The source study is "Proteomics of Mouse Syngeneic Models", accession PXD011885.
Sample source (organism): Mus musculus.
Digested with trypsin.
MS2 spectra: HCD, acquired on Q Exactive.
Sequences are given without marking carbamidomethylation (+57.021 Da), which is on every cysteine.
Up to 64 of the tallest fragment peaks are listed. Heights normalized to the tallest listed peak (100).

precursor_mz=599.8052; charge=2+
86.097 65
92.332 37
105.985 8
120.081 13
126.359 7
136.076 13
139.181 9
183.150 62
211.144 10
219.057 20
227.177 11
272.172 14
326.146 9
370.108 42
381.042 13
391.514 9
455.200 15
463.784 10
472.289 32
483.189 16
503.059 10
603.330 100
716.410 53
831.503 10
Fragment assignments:
* 272.172 = y2 +PR
* 603.330 = y5 +SLM
* 86.097 = immonium L/I
Best candidate: HKSQDSLMPR, probability 60%